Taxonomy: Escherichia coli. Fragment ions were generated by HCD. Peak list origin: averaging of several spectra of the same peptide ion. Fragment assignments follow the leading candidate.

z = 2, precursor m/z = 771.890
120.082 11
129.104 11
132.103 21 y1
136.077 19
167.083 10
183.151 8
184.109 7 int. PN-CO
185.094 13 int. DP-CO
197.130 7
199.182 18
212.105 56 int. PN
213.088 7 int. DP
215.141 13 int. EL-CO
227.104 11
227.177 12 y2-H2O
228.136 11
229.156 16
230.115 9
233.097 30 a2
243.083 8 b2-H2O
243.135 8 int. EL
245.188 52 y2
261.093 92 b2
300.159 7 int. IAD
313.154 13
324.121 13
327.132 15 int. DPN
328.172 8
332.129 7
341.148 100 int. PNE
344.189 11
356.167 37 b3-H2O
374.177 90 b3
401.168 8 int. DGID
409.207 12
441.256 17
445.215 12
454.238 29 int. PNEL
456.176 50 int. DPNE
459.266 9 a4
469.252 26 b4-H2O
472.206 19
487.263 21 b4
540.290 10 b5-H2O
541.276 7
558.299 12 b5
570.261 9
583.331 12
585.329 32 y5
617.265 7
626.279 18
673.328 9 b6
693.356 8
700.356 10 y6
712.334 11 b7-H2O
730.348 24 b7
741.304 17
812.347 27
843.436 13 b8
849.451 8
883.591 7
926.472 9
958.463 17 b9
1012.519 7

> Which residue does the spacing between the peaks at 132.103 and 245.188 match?
Observed 113.085, residue mass 113.084, matched to leucine or isoleucine (L/I).

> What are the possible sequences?
EMLIADGIDPNELL, 99%

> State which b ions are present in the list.
b2, b3, b4, b5, b6, b7, b8 and b9.

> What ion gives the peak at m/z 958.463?
The ion b9 accounts for m/z 958.463: the first 9 residues (EMLIADGID), charge 1+.

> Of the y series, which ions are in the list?
y1, y2, y5 and y6.

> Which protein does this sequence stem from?
DNA-binding protein H-NS (hns, P0ACF8), residues 63 to 76.